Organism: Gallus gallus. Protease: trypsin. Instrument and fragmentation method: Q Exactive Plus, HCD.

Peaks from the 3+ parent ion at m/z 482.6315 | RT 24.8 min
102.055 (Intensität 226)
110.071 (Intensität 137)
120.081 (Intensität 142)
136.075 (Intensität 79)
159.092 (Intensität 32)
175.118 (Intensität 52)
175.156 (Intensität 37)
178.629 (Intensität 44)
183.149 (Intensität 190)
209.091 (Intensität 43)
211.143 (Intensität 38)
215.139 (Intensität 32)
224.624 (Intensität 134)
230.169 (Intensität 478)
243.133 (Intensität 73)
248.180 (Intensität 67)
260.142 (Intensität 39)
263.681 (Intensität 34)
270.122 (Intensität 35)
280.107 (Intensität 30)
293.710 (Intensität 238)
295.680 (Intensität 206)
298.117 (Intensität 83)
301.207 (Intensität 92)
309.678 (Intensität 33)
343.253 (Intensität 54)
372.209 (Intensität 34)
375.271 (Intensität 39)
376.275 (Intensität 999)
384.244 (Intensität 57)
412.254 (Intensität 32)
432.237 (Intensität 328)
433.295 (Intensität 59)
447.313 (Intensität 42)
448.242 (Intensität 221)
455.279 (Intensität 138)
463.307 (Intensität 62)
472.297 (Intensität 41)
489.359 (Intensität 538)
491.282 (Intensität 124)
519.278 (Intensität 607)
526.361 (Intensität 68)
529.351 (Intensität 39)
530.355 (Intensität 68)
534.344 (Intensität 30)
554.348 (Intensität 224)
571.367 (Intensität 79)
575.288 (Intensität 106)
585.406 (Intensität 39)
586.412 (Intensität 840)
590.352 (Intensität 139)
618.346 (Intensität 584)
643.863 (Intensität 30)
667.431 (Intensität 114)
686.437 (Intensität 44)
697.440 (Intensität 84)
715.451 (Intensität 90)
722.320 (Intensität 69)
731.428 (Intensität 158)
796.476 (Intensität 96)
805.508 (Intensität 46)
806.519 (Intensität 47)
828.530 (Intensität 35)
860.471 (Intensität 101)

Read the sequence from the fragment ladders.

The precursor ion (m/z 482.6315, charge 3+) has a neutral mass of 1444.873 Da.

y fragments, read from the C-terminus, starting with one water and one proton (19.018):
y1 376.275: +357.257 = K(+229.16)
y2 489.359: +113.084 = L/I
y3 586.412: +97.053 = P
y4 715.451: +129.039 = E
y5 828.530: +113.079 = L/I
Last y -> MH+ (whole peptide): 617.35 = residues left unassigned

Series: b; read from: N-terminus; start: a proton (1.007):
b1 301.207: +300.200 = A with the terminal +229.16
b2 448.242: +147.035 = M(+15.99)
b3 519.278: +71.036 = A
b4 618.346: +99.068 = V
b5 731.428: +113.082 = L/I
b6 860.471: +129.043 = E
Remainder from the last b ion to MH+ minus water: 567.40 = residues left unassigned

The peptide matched here is [+229.1629]-AM[+15.9949]AVLEPLK[+229.1629]; its mass is calculated as 1444.873 Da. Telling L from I takes more than these masses.

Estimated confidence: high, 99%
Fragment assignments:
- 376.275: y(1)
- 489.359: y(2)
- 586.412: y(3)
- 293.710: y(3)²⁺
- 715.451: y(4)
- 828.530: y(5)
- 301.207: b(1)
- 448.242: b(2)
- 519.278: b(3)
- 618.346: b(4)
- 731.428: b(5)
- 860.471: b(6)
- 697.440: y(4)-H2O
- 384.244: b(2)-CH4SO
- 455.279: b(3)-CH4SO
- 554.348: b(4)-CH4SO
- 667.431: b(5)-CH4SO
- 796.476: b(6)-CH4SO
- 491.282: a(3)
- 590.352: a(4)
- 183.149: internal-PL-CO
- 211.143: internal-PL
- 215.139: internal-LE-CO
- 243.133: internal-LE
- 102.055: immonium E
- 230.169: whole tag